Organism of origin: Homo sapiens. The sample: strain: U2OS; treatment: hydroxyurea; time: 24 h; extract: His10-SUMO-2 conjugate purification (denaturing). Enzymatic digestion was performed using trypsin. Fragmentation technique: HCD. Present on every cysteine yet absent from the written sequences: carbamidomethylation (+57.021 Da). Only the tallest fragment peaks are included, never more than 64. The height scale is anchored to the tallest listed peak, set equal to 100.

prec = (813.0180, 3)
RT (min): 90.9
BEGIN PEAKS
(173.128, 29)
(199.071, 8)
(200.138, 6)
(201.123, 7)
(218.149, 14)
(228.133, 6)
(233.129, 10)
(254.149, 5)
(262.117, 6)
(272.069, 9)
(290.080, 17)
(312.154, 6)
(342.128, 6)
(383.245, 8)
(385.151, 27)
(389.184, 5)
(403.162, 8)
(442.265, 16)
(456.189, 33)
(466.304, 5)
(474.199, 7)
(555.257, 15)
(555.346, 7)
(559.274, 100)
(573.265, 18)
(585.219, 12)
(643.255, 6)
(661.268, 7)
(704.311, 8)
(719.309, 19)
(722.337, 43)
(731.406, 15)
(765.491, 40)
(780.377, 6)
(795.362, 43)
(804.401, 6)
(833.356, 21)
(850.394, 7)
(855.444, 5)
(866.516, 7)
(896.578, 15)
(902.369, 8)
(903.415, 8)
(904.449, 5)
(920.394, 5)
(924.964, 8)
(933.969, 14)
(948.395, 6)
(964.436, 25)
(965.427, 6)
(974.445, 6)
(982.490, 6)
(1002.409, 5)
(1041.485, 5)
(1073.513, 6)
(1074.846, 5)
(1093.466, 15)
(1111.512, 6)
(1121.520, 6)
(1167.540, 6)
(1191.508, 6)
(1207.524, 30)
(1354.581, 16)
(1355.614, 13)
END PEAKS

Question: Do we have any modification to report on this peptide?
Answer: No, none to report.

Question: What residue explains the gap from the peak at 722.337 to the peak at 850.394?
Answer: The difference is 128.057, which corresponds to glutamine (Q), residue mass 128.059.

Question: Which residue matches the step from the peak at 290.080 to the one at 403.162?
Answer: The gap equals 113.082 and corresponds to leucine or isoleucine (L/I), which has a residue mass of 113.084.

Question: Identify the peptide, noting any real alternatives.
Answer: ECLAVMESYFNENQYPDEAK
Est. probability: 0.99
Close rivals: nothing close

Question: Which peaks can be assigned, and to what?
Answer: 218.15 y2 +AK; 559.27 y5 +PDE; 722.34 y6 +Y; 850.39 y7 +Q; 964.44 y8 +N; 1093.47 y9 +E; 1207.52 y10 +N; 1354.58 y11 +F; 290.08 b2 +EC; 403.16 b3 +L; 474.20 b4 +A; 573.27 b5 +V; 704.31 b6 +M; 833.36 b7 +E; 920.39 b8 +S; 200.14 y2-H2O; 201.12 y2-NH3; 272.07 b2-H2O; 385.15 b3-H2O; 456.19 b4-H2O; 555.26 b5-H2O; 902.37 b8-H2O; 262.12 internal-FN; 342.13 internal-PDE; 389.18 internal-QYP

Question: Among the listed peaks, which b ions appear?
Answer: b2, b3, b4, b5, b6, b7 and b8.